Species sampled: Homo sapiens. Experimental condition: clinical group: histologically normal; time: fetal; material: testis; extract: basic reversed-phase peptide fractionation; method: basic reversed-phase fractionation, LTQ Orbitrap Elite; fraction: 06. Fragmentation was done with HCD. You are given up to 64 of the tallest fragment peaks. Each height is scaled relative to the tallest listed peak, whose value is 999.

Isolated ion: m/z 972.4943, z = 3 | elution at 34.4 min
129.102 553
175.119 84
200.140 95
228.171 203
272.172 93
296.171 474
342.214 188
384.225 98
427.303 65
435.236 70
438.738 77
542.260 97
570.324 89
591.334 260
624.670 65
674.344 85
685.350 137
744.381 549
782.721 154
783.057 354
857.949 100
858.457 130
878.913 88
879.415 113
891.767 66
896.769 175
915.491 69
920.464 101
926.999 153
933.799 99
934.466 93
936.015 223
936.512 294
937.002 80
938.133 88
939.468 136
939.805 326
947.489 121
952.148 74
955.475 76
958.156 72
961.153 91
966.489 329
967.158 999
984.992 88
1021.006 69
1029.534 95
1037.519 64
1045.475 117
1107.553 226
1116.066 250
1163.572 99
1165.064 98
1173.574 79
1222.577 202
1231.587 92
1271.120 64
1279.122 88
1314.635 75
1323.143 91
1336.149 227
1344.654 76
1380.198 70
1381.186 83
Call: VKNIDDGTSDRPYSHALVAGIDRYPR (0.99)
PTMs: none; Elemental formula: C126H199N39O41; Mass error: -2.6 ppm; Intensity explained: 53%; Backbone bonds with an ion: 14 of 25; Protein match: Large ribosomal subunit protein eL27 (RPL27, P61353); Protein positions: 26-51; Observed mass: 2914.461 Da
Peak annotations: 296.171 is y4^2, 966.489 is precursor-18^3, 939.805 is y25^3+i, 936.512 is y16^2+i, 591.334 is y4, 1116.066 is y20^2, 1336.149 is y24-17^2, 1107.553 is y20-17^2, 936.015 is y16^2, 228.171 is b2, 1222.577 is y22-17^2, 342.214 is b3, 896.769 is y24^3, 926.999 is y16-18^2, 685.350 is b6, 939.468 is y25^3, 858.457 is y7-18, 947.489 is y8, 1045.475 is b10, 879.415 is b16^2+i, 857.949 is y15^2, 1165.064 is y21-17^2, 1029.534 is y9-17, 272.172 is y2, 570.324 is b5, 878.913 is b16^2, 984.992 is b18^2, 1279.122 is y23-17^2, 175.119 is y1, 1173.574 is y21^2, 438.738 is y7^2, 1344.654 is y24^2, 435.236 is y3